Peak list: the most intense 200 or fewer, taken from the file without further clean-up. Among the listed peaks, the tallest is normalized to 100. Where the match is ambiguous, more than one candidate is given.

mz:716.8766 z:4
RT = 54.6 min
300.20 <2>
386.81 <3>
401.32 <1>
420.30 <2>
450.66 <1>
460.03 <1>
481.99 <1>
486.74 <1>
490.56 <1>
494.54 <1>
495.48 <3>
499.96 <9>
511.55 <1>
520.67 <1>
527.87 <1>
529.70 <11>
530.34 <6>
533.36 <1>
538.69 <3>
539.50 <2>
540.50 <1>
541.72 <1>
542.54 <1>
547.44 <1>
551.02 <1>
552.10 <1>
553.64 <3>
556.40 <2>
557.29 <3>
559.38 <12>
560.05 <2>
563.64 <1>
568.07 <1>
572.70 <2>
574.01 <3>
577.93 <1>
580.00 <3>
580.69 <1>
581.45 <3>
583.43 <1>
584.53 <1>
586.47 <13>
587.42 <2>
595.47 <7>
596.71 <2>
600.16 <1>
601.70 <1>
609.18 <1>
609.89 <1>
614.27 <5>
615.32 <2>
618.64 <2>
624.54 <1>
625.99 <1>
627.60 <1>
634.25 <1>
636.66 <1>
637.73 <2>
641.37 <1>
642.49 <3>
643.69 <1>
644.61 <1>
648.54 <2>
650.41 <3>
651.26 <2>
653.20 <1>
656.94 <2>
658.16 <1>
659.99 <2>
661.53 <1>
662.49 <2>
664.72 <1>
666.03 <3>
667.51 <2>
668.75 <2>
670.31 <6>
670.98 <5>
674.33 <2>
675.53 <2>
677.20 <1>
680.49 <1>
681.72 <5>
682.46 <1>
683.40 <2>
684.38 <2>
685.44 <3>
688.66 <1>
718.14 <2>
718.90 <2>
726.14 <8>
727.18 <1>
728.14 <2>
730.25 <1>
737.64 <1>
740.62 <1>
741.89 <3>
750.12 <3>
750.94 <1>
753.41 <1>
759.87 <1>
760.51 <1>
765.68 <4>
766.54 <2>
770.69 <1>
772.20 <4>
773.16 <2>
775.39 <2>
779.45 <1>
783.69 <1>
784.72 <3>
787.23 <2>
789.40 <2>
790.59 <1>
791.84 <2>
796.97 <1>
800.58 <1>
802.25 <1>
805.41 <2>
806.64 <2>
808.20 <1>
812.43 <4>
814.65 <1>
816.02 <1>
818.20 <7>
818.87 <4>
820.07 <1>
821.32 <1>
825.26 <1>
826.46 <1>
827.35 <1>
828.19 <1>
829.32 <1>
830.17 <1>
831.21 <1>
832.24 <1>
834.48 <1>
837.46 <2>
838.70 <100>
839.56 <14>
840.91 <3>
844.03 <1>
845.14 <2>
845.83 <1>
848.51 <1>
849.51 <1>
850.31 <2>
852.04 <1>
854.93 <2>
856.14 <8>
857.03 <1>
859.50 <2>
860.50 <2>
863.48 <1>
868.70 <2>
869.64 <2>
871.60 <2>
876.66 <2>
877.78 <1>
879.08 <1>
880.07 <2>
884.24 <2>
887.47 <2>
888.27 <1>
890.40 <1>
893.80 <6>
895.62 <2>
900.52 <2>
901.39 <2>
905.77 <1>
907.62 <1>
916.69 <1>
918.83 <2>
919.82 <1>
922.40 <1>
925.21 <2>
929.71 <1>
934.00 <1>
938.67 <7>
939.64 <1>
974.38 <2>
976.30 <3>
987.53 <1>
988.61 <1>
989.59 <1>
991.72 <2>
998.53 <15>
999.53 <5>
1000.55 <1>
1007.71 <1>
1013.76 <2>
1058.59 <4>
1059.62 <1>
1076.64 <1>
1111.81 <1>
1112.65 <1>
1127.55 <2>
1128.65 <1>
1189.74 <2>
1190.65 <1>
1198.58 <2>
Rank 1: SVIISAALKEDTHSLTSLPESAGHSASR, secure, 99%
Mods: none | Elemental formula: C121H202N36O44 | Monoisotopic mass: 2863.4676 Da | Matched intensity: 29% | Cleavages seen: 7 of 27 | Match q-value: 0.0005 | Precursor neutral mass: 2863.477 Da | Residues whose order the peaks leave open: S1-I3, I4-A7, L8-D11, H13-L18, P19-E20, S21-G23, H24-R28
Marked peaks: 499.96 (y10++ or b5); 557.29 (y5); 642.49 (b7); 643.69 (b7 M+1); 772.20 (y8); 773.16 (y8 M+1); 818.87 (y16++); 838.70 (b25-H2O+++); 856.14 (y25+++); 998.53 (y10); 999.53 (y10 M+1); 1127.55 (b11); 1128.65 (b11 M+1)

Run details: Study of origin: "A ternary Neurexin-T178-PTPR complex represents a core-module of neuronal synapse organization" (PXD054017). Species in the dataset: Mus musculus and Rattus norvegicus. The sample: material: brain membrane fraction; treatment: affinity purification with anti-NRX1A; method: Orbitrap Elite, CID top10. Proteins were cut into peptides with trypsin. Precursor fragmentation: CID. Expect fragment mass errors of up to 0.5 m/z.